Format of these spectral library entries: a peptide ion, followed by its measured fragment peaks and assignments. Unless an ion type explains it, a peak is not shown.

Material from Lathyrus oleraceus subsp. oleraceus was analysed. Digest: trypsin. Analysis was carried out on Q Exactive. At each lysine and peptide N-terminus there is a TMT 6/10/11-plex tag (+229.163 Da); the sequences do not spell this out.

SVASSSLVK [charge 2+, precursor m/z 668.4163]
230.170 100 intact tag
289.207 12 a1
317.202 38 b1
376.275 51 y1
388.275 17 a2
398.260 3 b2-H2O
416.270 26 b2
459.313 5 a3
475.343 16 y2
487.308 20 b3
546.347 3 a4
556.330 3 b4-H2O
574.340 15 b4
588.428 6 y3
633.377 5 a5
643.360 6 b5-H2O
659.408 6 prec-H2O++
661.372 11 b5
675.460 7 y4
720.409 7 a6
730.393 13 b6-H2O
748.404 27 b6
762.490 7 y5
833.494 8 a7
843.478 9 b7-H2O
849.525 9 y6
861.487 22 b7
920.558 14 y7
932.558 3 a8
960.552 14 b8
1019.636 4 y8
1335.822 79 prec
Match confidence: 0.99

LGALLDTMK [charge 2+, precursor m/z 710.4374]
230.170 100 intact tag
315.259 19 a1
343.254 24 b1
376.275 28 y1
400.276 14 b2
443.317 8 a3
471.313 19 b3
507.318 4 y2
556.403 5 a4
584.397 14 b4
608.364 17 y3
697.482 6 b5
723.391 6 y4
812.508 18 b6
836.476 5 y5
1419.860 16 prec
Match confidence: 0.99

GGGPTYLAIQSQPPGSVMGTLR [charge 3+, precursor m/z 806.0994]
136.076 36 immonium Y
155.082 5 int GP
157.134 5 int LA-CO
175.119 13 y1
185.128 4 int LA
198.087 5 int QS-H2O
216.098 6 int QS
230.170 93 intact tag
242.150 6 int IQ
344.212 5 b2
401.234 8 b3
446.272 5 y4
459.248 5 y9++
507.774 6 y10++
571.340 7 a5
577.313 12 y5
581.324 23 b5-H2O
599.334 45 b5
676.387 12 y6
734.403 27 a6
744.389 45 b6-H2O
762.399 100 b6
820.435 9 y8
847.490 7 a7
875.481 38 b7
917.487 23 y9
946.518 50 b8
997.521 6 y10-NH3
1014.541 66 y10
1059.607 5 b9
1229.635 11 y12
Match confidence: 0.99

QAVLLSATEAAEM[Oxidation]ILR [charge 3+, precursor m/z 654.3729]
155.081 5 int AT-H2O
159.076 4 int SA
173.092 4 int AT
175.119 24 y1
183.113 4 int LS-H2O
201.087 4 int EA
201.123 4 int LS
203.103 4 int TE-CO
213.087 6 int TE-H2O
230.170 18 intact tag
231.098 7 int TE
271.176 6 y2-NH3
284.124 9 int ATE-H2O
288.203 6 y2
302.134 4 int ATE
330.234 4 a1
358.228 21 b1
401.289 5 y3
429.266 50 b2
484.325 11 y4-CH4SO
500.340 11 a3
528.334 100 b3
548.323 4 y4
613.366 10 y5-CH4SO
613.423 6 a4
641.418 88 b4
684.404 22 y6-CH4SO
748.402 4 y6
754.502 29 b5
755.443 38 y7-CH4SO
819.439 10 y7
823.523 19 b6-H2O
841.531 8 b6
884.487 15 y8-CH4SO
985.531 17 y9-CH4SO
1143.603 7 y11-CH4SO
Match confidence: 0.99

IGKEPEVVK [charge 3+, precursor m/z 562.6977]
230.170 100 intact tag
315.259 19 a1
326.170 5 int PEV
343.254 10 b1
376.275 43 y1
400.275 5 b2
475.344 20 y2
544.329 6 int GKE
574.413 15 y3
703.458 9 y4
729.540 11 a3
757.531 7 b3
800.508 41 y5
858.582 30 a4
886.576 26 b4
929.549 11 y6
1084.674 19 a6
1112.673 51 b6
1183.740 10 a7
1211.744 14 b7
1310.807 6 b8
1343.829 19 y8
Match confidence: 0.99

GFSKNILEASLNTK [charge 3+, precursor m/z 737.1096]
120.081 7 immonium F
230.170 100 intact tag
287.192 4 b1
376.275 30 y1
406.265 5 a2
434.260 4 b2
439.778 6 b4++
477.323 9 y2
591.367 14 y3
704.447 4 y4
753.440 5 b10++
791.483 5 y5
862.521 9 y6
991.564 7 y7
992.593 48 b5
1077.681 39 a6
1104.644 4 y8
1105.676 22 b6
1190.765 9 a7
1218.759 14 b7
1331.772 4 y10
1347.804 23 b8
Match confidence: 0.99